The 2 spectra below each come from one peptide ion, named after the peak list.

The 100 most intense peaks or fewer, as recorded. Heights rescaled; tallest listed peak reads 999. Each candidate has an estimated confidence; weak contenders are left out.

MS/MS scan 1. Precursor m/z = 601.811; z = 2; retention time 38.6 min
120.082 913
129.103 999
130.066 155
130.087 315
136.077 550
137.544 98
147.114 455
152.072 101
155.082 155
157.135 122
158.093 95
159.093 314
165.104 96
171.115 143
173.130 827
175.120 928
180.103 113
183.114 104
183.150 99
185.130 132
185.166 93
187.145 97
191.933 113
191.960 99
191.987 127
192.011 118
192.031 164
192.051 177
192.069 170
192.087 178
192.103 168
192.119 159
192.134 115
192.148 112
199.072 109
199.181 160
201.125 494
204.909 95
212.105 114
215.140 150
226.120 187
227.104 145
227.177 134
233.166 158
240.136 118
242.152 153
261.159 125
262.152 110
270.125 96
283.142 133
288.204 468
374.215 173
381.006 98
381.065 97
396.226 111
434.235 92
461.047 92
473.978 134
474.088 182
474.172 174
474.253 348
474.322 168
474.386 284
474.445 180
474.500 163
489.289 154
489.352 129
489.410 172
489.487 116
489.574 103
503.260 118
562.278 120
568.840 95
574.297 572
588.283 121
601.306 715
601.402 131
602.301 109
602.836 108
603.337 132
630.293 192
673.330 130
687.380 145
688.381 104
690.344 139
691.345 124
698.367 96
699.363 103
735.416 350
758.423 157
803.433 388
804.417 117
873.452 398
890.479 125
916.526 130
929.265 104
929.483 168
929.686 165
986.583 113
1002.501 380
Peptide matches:
- SLEDALAEAQR	0.99
Modifications: none
Source protein: Structural maintenance of chromosomes protein 2 (SMC2, O95347)
Observed mass: 1201.607 Da
Ion assignments:
158.093,y1-NH3
173.130,a2
175.120,y1
183.114,b2-H2O
201.125,b2
374.215,y3
503.260,y4
574.297,y5
687.380,y6
688.381,y6 13C
758.423,y7
873.452,y8
1002.501,y9

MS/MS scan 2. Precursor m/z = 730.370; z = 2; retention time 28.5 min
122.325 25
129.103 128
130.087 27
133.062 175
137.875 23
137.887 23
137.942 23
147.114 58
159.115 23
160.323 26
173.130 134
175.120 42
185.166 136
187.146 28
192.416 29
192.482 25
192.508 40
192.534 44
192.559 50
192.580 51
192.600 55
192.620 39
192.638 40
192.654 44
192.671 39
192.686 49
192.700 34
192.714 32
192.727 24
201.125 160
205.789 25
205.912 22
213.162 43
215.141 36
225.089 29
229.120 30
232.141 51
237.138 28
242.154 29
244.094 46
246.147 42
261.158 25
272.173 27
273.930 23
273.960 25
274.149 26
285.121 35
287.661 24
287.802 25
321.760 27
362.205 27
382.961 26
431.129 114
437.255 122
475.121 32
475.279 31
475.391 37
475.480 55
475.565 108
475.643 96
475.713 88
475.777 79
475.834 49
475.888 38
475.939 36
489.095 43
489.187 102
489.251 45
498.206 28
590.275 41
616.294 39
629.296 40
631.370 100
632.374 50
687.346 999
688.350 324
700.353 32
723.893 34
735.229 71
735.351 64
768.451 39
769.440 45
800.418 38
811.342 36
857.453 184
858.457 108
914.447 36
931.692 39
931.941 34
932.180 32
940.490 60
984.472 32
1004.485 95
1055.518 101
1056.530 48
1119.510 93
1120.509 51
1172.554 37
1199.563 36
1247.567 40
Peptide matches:
- VLQDM[Oxidation]GLPTGAEGR	0.99
Modifications: oxidation on M5
Source protein: Interleukin enhancer-binding factor 3 (ILF3, Q12906)
Observed mass: 1458.725 Da
Ion assignments:
175.120,y1
185.166,a2
213.162,b2
232.141,y2
489.251,y5
687.346,y7
688.350,y7 13C
800.418,y8
857.453,y9
858.457,y9 13C
940.490,y10-CH4SO
1004.485,y10
1055.518,y11-CH4SO
1056.530,y11-CH4SO 13C
1119.510,y11
1120.509,y11 13C
1247.567,y12

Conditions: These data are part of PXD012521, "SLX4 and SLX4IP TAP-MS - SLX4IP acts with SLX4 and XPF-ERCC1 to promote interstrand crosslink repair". Sample: Homo sapiens. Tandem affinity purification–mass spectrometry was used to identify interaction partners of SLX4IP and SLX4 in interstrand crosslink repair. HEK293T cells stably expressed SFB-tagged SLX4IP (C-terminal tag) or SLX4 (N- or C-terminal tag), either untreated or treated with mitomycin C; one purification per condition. Sample conditions: strain: HEK293T; material: cells; treatment: untreated; extract: tandem affinity purification (streptavidin and S-protein beads). Digestion protease: trypsin. Fragmentation: HCD; instrument: Q Exactive.